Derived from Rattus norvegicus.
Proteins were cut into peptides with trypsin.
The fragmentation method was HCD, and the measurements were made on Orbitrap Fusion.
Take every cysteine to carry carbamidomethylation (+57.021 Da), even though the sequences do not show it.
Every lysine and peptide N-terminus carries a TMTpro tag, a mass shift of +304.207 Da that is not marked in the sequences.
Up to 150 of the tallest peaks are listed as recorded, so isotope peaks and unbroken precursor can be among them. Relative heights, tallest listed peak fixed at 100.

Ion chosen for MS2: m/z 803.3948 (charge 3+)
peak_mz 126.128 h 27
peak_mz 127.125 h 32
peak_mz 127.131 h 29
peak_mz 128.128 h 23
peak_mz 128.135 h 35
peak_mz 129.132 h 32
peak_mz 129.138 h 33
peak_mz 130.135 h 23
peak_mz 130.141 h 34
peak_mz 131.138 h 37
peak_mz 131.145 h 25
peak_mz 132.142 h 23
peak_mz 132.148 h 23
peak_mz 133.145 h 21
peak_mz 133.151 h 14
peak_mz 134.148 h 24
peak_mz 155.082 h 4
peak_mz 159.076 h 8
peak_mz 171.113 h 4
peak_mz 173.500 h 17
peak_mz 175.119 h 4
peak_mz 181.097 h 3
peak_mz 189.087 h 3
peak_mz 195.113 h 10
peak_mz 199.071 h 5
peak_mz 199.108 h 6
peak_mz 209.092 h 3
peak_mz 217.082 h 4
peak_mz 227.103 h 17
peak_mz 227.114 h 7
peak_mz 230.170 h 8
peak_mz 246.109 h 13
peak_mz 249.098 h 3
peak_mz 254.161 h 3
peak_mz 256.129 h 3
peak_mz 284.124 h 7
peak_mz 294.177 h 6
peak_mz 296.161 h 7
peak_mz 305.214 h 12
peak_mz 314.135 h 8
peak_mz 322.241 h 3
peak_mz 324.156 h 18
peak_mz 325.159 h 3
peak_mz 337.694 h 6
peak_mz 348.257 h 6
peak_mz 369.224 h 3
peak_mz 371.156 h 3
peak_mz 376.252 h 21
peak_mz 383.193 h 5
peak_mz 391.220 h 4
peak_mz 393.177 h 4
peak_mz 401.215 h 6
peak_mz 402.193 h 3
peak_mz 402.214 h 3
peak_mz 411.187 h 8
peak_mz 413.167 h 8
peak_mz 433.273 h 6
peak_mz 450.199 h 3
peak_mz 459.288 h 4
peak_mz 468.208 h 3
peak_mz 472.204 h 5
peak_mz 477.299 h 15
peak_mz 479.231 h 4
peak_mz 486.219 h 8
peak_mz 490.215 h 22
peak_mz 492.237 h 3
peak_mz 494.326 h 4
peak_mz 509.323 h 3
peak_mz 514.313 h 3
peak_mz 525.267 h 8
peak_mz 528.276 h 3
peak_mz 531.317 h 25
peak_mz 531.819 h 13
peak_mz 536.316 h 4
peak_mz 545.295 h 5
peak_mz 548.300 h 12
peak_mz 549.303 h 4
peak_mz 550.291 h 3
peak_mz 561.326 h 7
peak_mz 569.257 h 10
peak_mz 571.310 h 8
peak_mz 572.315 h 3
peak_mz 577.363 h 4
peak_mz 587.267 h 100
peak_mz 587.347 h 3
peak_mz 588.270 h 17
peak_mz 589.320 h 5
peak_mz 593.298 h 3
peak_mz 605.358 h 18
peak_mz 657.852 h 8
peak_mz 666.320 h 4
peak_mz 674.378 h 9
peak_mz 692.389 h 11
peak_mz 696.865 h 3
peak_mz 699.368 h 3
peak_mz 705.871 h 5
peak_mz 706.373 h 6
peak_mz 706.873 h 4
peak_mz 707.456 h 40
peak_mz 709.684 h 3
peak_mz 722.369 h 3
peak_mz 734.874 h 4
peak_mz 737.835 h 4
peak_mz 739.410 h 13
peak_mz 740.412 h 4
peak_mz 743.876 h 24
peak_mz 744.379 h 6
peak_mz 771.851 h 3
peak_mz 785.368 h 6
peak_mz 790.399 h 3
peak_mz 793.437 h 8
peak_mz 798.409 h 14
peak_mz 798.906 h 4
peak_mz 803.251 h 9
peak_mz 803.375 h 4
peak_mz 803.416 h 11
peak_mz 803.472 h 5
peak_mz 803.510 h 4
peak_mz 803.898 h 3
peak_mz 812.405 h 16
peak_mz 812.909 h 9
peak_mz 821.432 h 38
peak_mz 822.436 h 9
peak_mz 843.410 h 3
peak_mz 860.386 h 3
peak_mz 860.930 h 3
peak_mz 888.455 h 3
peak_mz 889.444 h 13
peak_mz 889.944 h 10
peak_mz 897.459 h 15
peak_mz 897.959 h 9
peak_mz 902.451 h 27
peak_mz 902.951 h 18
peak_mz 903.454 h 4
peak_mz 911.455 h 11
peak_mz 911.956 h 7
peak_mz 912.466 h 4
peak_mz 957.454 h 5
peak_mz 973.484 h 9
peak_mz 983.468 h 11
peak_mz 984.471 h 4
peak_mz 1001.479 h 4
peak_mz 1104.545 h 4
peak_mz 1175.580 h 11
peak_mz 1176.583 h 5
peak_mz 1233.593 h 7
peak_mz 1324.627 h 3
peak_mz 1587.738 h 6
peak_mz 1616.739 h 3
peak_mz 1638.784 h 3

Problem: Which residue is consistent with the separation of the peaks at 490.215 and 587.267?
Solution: Gap of 97.052 observed, consistent with residue mass 97.053 for proline (P).

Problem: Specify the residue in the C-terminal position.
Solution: Threonine, i.e. T.

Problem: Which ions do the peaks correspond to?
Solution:
mz,ion
490.215,y5
587.267,y6
785.368,y8
1175.580,y11
1587.738,y15
376.252,b1
477.299,b2
605.358,b3
692.389,b4
821.432,b5
1104.545,b8
1233.593,b9
743.876,b11++
812.405,b12++
860.930,b13++
911.455,b14++
159.076,y2-H2O
246.109,y3-H2O
472.204,y5-H2O
569.257,y6-H2O
459.288,b2-H2O
587.347,b3-H2O
674.378,b4-H2O
734.874,b11-H2O++
902.451,b14-H2O++
348.257,a1
577.363,a3
793.437,a5
155.082,internal PG
171.113,internal PT-CO
181.097,internal PT-H2O
189.087,internal SE-CO
195.113,internal PP
199.071,internal SE-H2O
199.108,internal PT
209.092,internal EP-H2O
217.082,internal SE
227.103,internal EP
254.161,internal PR
284.124,internal EPG
296.161,internal PTP
314.135,internal SEP
324.156,internal PPE
371.156,internal SEPG
391.220,internal PRH
411.187,internal PPES
413.167,internal EPGE
468.208,internal PPESG
589.320,internal PRHPT
666.320,internal PGEEPR
305.214,cleaved tag
126.128,tag reporter
127.125,tag reporter
127.131,tag reporter
128.128,tag reporter
128.135,tag reporter
129.132,tag reporter
129.138,tag reporter
130.135,tag reporter
130.141,tag reporter
131.138,tag reporter
131.145,tag reporter
132.142,tag reporter
132.148,tag reporter
133.145,tag reporter
133.151,tag reporter
134.148,tag reporter
325.159,internal PPE isotope
588.270,y6 isotope
744.379,b11++ isotope
812.909,b12++ isotope
822.436,b5 isotope
902.951,b14-H2O++ isotope
903.454,b14-H2O++ 2nd isotope
911.956,b14++ isotope
1176.583,y11 isotope

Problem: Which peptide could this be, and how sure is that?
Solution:
1. ATQSEPGEEPRHPTPPESGT | 99%